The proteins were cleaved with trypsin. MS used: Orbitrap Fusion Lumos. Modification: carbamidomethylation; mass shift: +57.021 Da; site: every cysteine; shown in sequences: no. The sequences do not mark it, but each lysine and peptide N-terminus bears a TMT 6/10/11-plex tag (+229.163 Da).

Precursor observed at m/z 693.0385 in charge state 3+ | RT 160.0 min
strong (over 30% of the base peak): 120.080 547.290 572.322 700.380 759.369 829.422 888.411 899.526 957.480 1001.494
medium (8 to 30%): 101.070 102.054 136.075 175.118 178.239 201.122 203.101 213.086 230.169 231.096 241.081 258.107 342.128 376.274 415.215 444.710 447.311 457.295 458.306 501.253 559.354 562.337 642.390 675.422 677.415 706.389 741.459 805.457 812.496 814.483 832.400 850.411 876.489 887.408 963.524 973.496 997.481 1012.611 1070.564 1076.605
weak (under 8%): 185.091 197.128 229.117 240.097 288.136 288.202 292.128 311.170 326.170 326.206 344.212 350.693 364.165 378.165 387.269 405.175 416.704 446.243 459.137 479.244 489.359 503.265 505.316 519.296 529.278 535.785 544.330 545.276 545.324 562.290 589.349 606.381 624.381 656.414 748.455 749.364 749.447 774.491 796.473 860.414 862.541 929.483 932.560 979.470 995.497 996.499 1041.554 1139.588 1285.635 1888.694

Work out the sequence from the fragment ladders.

Precursor m/z = 693.0385, charge = 3+, neutral mass = 2076.094 Da.

y series, read from the C-terminus, starting from water plus a proton (19.018):
y1 175.118: +156.100 = R
y2 288.202: +113.084 = L/I
y3 387.269: +99.067 = V
y4 458.306: +71.037 = A
y5 559.354: +101.048 = T
y6 706.389: +147.035 = M(+15.99)
y7 805.457: +99.068 = V
y8 876.489: +71.032 = A
y9 963.524: +87.035 = S
y10 1076.605: +113.081 = L/I
The last y ion falls 1000.50 short of MH+, which corresponds to a gap (residues unknown)

b ladder, read from the N-terminal end, beginning with a proton (1.007):
b2 446.243: +445.236 = possibly D + T, or E + S, after taking off the terminal +229.16
b3 547.290: +101.047 = T
b5 759.369: +212.079 = possibly D + P
b6 888.411: +129.042 = E
b7 1001.494: +113.083 = L/I

Together the steps give (445.236 Da)T(212.079 Da)ELLSAVM[+15.9949]TAVLR, with each open stretch written as its mass. L is written for L/I.

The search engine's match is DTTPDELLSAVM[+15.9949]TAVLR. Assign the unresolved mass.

[+229.1629]-DT weighs 445.238, for the gap of 445.236.
PD weighs 212.080, for the gap of 212.079.
The peptide's calculated mass is 2076.098 Da.

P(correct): 0.99
Annotation: b(6)+ 888.411; y(9)-CH4SO+ 899.526; b(7)+ 1001.494; b(3)+ 547.290; b(5)+ 759.369; cleaved tag 230.169; y(9)+ 963.524; y(7)-CH4SO+ 741.459; y(8)-CH4SO+ 812.496; Imm-E 102.054; y(6)-CH4SO+ 642.390; y(5)+ 559.354; y(6)+ 706.389; int. PDE 342.128; y(10)-CH4SO+ 1012.611; y(8)+ 876.489; y(7)+ 805.457; y(1)+ 175.118; y(4)+ 458.306; a(7)+ 973.496; y(10)+ 1076.605; a(6)+ 860.414; a(3)+ 519.296; y(3)+ 387.269; b(3)-H2O+ 529.278; y(2)+ 288.202; b(2)+ 446.243